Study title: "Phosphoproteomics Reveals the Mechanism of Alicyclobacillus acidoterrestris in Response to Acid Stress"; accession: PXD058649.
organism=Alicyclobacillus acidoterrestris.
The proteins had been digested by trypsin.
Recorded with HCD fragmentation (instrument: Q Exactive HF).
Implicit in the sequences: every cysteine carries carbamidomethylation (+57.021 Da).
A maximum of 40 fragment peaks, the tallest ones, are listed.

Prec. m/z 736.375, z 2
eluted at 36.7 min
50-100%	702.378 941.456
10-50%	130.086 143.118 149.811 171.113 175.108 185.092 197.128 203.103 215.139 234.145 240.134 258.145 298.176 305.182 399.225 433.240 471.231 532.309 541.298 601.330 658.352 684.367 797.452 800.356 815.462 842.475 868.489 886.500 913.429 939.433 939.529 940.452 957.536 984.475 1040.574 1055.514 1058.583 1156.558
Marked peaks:
y_2 +SK: 234.145
y_3 +A: 305.182
y_4 +Q: 433.240
y_5 +V: 532.309
y_7 +TS[+79.9663]: 800.356
y_9 +AI: 984.475
y_10 +A: 1055.514
y_11 +T: 1156.558
b_2 +TT: 203.103
y_1-NH3: 130.086
y_6-H3PO4: 601.330
y_7-H3PO4: 702.378
y_8-H3PO4: 815.462
y_9-H3PO4: 886.500
y_10-H3PO4: 957.536
y_11-H3PO4: 1058.583
b_2-H2O: 185.092
b_3-H2O: 298.176
b_4-H2O: 399.225
b_6-H2O: 541.298
a_2: 175.108
int. TL-H2O: 197.128
int. TL: 215.139
Top hit: TTLTAAITS[+79.9663]VQASK, 95%
Modifications: phosphorylation on S9
Chemical formula: C59H107N16O25P
Matched intensity: 58%
Cleavages seen: 9 of 13
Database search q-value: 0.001
Measured neutral mass: 1470.735 Da
Residues whose order the peaks leave open: A6-I7, T8-S9, S13-K14